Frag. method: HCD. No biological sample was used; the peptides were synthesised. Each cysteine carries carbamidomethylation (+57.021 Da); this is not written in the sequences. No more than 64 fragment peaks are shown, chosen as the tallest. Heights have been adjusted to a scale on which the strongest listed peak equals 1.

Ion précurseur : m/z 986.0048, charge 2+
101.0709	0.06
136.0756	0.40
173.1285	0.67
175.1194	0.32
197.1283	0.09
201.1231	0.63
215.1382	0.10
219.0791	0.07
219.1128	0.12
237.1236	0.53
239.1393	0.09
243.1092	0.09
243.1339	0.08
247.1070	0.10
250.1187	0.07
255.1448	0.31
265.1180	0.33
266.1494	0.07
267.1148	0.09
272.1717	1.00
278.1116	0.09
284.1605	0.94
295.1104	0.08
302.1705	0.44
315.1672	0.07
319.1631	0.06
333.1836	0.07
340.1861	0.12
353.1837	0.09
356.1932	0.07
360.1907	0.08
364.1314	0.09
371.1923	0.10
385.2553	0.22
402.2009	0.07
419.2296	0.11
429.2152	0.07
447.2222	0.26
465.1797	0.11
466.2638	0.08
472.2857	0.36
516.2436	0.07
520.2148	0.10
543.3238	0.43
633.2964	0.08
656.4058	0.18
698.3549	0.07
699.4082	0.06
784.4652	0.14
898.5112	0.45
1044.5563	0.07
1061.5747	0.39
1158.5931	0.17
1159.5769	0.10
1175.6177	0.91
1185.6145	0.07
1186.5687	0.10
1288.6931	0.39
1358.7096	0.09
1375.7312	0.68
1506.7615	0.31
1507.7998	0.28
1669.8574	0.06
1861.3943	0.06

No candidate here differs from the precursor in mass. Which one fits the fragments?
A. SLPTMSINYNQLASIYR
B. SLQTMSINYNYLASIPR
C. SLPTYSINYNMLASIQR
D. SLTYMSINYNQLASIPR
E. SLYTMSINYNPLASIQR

Answer D: SLTYMSINYNQLASIPR.

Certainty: near certain
Assigned peaks:
mz,ion
101.0709,imm. Q
136.0756,imm. Y
173.1285,a2+
175.1194,y1+
197.1283,internal-LT-H2O
201.1231,b2+
215.1382,internal-LT
219.0791,internal-MS
237.1236,internal-TY-CO
243.1092,internal-NQ
247.1070,internal-TY-H2O
250.1187,internal-NY-CO
255.1448,y2-NH3+
265.1180,internal-TY
267.1148,internal-YM-CO
272.1717,y2+
278.1116,internal-NY
284.1605,b3-H2O+
295.1104,internal-YM
302.1705,b3+
315.1672,internal-SIN
356.1932,internal-NQL
385.2553,y3+
447.2222,b4-H2O+
472.2857,y4+
520.2148,internal-NYNQ
543.3238,y5+
656.4058,y6+
784.4652,y7+
898.5112,y8+
1044.5563,y9-NH3+
1061.5747,y9+
1158.5931,y10-NH3+
1175.6177,y10+
1288.6931,y11+
1358.7096,y12-NH3+
1375.7312,y12+
1506.7615,y13+